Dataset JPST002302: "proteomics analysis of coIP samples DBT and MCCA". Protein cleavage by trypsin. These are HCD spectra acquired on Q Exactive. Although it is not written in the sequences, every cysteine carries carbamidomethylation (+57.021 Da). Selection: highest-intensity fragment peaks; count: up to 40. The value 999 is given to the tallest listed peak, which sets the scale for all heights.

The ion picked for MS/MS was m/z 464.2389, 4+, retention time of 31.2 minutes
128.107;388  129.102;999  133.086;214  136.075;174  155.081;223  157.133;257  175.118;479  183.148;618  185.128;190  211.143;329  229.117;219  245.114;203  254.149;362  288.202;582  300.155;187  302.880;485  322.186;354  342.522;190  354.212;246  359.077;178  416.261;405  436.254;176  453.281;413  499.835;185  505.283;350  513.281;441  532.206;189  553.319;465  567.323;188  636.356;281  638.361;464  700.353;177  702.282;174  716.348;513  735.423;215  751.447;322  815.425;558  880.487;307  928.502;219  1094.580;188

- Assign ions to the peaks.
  {"y1": 175.12, "internal PGV": 254.15, "y2": 288.20, "y8³⁺": 342.52, "b4": 354.21, "y3": 416.26, "b5-NH3": 436.25, "b5": 453.28, "y8²⁺": 513.28, "y4": 553.32, "y5": 716.35, "y7": 928.50}

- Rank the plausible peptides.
  KAPGVM[Oxidation]DNPLVM[Dioxidation]HQLR, 90%